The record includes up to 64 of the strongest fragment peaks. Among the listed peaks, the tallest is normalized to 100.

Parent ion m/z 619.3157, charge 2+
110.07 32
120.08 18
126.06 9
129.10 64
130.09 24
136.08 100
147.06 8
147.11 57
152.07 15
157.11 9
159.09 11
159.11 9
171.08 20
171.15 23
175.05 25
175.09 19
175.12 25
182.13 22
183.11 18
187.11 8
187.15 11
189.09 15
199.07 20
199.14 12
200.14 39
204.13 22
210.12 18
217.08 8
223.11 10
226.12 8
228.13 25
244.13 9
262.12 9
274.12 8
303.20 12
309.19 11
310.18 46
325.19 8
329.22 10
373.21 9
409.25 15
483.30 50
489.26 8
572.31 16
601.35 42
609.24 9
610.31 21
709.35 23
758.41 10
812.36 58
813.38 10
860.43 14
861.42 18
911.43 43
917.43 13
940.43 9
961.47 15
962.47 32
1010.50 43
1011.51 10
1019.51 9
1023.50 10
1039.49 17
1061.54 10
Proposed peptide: QVVVCGYGEVGK (very strong)
Formula: C54H88N14O17S
Error: -0.3 ppm
Intensity explained: 51%
Cleavages seen: 8 of 11
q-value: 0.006
Precursor neutral mass: 1236.617 Da
Order taken from the database: Q1-V2, G6-Y7, G8-E9
Peak assignments:
- 136.08: imm. Y
- 129.10: y(1)-H2O
- 812.36: y(8)
- 147.11: y(1)
- 310.18: b(3)-NH3
- 911.43: y(9)
- 1010.50: y(10)
- 200.14: a(2)
- 228.13: b(2)
- 130.09: y(1)-NH3
- 709.35: y(7)
- 171.15: VV-CO internal
- 204.13: y(2)
- 610.31: prec-H2O++
- 210.12: b(2)-H2O
- 409.25: b(4)-NH3
- 303.20: y(3)
- 199.14: VV internal
- 309.19: b(3)-H2O
- 489.26: y(5)
- 187.11: y(2)-NH3

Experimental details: Species listed for the study: Homo sapiens and Mus musculus. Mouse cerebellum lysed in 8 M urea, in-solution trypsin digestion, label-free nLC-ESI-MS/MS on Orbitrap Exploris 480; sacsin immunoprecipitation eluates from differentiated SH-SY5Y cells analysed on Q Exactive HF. Sample conditions: strain: C57BL/6; material: cerebellum; genotype: wild type; extract: whole tissue lysate (8 M urea); method: Orbitrap Exploris 480. The sample was digested using trypsin. Acquired with HCD fragmentation.